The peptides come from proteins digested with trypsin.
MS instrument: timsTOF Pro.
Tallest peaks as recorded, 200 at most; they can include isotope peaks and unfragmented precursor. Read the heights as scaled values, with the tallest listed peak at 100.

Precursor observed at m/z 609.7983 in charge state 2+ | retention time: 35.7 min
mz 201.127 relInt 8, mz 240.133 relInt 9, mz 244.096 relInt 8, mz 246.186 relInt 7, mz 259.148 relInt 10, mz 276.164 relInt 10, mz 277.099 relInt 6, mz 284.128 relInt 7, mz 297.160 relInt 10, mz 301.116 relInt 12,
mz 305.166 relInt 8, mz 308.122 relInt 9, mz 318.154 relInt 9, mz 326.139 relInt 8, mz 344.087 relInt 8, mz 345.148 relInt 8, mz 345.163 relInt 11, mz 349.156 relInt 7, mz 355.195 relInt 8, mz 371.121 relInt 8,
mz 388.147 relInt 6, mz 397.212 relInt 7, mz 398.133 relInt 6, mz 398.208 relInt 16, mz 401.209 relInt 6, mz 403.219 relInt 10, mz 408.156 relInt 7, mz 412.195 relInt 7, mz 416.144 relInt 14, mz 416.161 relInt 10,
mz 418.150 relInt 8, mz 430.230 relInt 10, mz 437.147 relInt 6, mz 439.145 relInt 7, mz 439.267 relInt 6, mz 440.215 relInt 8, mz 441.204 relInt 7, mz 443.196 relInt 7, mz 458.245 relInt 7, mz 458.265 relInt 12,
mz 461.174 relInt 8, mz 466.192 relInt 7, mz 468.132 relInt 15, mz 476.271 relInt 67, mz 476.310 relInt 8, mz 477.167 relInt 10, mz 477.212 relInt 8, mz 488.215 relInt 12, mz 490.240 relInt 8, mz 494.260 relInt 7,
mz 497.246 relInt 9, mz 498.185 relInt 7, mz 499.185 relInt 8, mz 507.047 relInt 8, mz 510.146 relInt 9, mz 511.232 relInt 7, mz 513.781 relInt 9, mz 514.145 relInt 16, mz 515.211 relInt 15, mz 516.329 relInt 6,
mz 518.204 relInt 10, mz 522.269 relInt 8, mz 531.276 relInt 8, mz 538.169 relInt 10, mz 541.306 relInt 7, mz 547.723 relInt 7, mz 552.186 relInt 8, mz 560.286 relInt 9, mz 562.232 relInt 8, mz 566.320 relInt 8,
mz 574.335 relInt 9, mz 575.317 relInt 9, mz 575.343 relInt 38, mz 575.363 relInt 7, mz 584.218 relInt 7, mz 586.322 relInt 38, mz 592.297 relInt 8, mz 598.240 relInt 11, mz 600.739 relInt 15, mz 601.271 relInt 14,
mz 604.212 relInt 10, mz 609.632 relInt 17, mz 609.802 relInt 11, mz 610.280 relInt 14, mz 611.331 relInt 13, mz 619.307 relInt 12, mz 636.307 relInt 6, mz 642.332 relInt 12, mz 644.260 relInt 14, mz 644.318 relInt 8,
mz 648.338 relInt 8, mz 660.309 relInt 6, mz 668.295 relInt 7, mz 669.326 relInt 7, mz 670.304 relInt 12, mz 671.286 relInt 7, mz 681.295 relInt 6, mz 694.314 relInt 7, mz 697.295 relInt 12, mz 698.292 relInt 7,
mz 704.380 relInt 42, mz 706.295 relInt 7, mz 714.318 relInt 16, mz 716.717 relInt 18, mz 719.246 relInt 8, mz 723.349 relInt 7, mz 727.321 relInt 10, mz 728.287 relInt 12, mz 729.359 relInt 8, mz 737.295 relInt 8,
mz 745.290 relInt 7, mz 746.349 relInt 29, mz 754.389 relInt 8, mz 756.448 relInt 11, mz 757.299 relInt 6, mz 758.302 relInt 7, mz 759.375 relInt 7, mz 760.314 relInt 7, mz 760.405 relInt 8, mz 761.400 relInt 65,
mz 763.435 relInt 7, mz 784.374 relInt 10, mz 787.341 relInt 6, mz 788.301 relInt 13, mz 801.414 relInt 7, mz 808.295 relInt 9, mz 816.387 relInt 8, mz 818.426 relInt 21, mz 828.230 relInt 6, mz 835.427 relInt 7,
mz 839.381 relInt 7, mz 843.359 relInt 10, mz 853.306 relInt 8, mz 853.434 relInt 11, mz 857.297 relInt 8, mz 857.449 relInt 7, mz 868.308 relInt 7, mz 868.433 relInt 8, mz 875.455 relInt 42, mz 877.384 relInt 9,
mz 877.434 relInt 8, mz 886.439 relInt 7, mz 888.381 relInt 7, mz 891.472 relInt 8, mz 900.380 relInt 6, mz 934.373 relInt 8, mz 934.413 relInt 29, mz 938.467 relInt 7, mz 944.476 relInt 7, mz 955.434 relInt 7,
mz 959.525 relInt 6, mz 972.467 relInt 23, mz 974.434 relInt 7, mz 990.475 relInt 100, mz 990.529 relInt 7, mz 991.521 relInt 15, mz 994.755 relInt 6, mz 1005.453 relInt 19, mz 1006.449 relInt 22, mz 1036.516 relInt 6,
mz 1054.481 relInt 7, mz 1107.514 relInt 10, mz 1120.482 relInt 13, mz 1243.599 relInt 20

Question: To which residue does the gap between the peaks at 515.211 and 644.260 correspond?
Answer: Measured gap 129.049 versus residue mass 129.043: a match to glutamate (E).

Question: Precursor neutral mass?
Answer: Take the m/z, subtract 1.00728, multiply what remains by 2, and you get 1217.582 Da.

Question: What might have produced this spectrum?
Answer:
#1 DIDGNEVSLEK (confidence 99%)

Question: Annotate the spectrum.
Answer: y9 (990.475) | y4 (476.271) | y6 (704.380) | y8 (875.455) | y5 (575.343) | y9-H2O (972.467) | y7 (818.426) | b5 (515.211) | b6 (644.260) | precursor-NH3^2 (601.271) | DGNE internal (416.144) | y4-H2O (458.265) | GNE internal (301.116) | b3-H2O (326.139) | a2 (201.127) | y7-NH3 (801.414) | y8-H2O (857.449) | b10-H2O (1054.481) | b5-NH3 (498.185) | y7-NH3^2 (401.209)

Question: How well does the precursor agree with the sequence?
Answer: The theoretical value, m/z 609.7961, yields a relative error of +3.7 ppm.

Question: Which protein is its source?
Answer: Phospholipid hydroperoxide glutathione peroxidase (LOC113045245, A0AC58RKG5, Carassius auratus), residues 42 to 52 (shared; other genes: 16).

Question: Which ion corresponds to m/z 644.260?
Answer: It is b6 at m/z 644.260: the first 6 residues (DIDGNE), charge 1+.

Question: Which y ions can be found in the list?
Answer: y4, y5, y6, y7, y8 and y9.